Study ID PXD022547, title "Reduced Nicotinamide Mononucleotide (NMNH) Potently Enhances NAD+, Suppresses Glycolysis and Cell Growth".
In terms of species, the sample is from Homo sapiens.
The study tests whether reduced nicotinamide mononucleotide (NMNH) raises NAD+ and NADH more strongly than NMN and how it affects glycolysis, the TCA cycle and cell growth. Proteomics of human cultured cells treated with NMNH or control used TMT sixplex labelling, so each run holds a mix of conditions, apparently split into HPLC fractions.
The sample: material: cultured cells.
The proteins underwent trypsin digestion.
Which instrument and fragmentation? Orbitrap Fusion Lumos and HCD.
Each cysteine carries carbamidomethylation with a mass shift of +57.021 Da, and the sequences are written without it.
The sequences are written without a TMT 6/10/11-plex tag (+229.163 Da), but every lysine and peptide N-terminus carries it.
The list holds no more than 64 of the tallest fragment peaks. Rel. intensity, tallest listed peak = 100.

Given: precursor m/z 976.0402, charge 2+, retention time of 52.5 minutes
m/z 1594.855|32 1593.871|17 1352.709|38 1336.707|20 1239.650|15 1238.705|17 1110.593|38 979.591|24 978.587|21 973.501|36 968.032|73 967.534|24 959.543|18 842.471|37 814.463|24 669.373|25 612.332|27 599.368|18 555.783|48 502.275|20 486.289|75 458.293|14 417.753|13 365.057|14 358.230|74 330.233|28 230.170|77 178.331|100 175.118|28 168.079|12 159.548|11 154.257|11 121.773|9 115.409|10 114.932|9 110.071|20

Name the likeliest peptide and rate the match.
QQINEMHLLIQQAR
Confidence in the match: 0.99
Also possible: nothing close

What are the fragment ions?
110.07: Imm-H | 175.12: y1 | 230.17: whole tag | 330.23: a1 | 358.23: b1 | 458.29: a2 | 486.29: b2 | 502.28: y4 | 555.78: b7^2+ | 599.37: b3 | 612.33: b8^2+ | 814.46: a5 | 842.47: b5 | 967.53: precursor-NH3^2+ | 973.50: b6 | 978.59: y8 | 979.59: y8 M+1 | 1336.71: b9 | 1352.71: y11 | 1593.87: y13

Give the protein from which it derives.
Exosome complex component 10 (EXOSC10, Q01780), residues 564 to 577.

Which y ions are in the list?
y1, y4, y8, y11 and y13.

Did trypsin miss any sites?
There are none.